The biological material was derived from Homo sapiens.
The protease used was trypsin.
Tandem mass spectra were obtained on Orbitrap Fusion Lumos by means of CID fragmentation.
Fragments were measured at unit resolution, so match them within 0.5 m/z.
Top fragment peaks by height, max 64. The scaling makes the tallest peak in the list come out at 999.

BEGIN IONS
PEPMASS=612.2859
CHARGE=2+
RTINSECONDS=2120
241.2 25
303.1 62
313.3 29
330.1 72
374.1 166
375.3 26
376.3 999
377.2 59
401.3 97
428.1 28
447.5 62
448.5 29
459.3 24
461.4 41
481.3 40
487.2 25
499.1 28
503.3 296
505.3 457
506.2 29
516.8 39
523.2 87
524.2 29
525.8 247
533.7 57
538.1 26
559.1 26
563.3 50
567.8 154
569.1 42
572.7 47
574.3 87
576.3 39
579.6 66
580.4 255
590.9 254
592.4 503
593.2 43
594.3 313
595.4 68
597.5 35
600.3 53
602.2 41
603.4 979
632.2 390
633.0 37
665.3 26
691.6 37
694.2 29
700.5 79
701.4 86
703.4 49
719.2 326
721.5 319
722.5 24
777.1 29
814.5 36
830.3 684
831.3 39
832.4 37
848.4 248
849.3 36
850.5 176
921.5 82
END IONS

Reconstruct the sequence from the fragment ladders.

Precursor (2+) at m/z 612.2859: neutral mass 1222.557 Da.

Take water plus a proton (19.018) as the start and read the y series from the C-terminus:
y1 376.3: +357.3 = K(+229.16)
y2 505.3: +129.0 = E
y3 592.4: +87.1 = S
y4 721.5: +129.1 = E
y5 850.5: +129.0 = E
y6 921.5: +71.0 = A
Subtracting the last y ion from MH+: 302.1 = a stretch that the mass alone does not identify

Starting from a proton (1.007), the b series reads from the N-terminus:
b? 303.1: +302.1 = a stretch that the mass alone does not identify
b? 374.1: +71.0 = A
b? 503.3: +129.2 = E
b? 632.2: +128.9 = E
b? 719.2: +87.0 = S
b? 848.4: +129.2 = E
What is left from the last b ion to MH+ less water: 357.2 = K(+229.16)

Sequence with mass gaps: [gap 302.1]AEESEK(+229.16).

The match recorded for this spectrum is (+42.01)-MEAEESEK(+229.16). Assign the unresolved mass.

(+42.01)-ME accounts for the 302.1 gap (calc. 302.094).
The peptide's calculated mass is 1222.559 Da.

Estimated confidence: confident
What each peak is:
376.3  y1
505.3  y2
592.4  y3
721.5  y4
850.5  y5
921.5  y6
525.8  y7(2+)
303.1  b2
374.1  b3
503.3  b4
632.2  b5
719.2  b6
848.4  b7
574.3  y3-H2O
703.4  y4-H2O
830.3  b7-H2O
603.4  precursor-H2O(2+)
375.3  b3 M+1
377.2  y1 M+1
506.2  y2 M+1
593.2  y3 M+1
722.5  y4 M+1
831.3  b7-H2O M+1
849.3  b7 M+1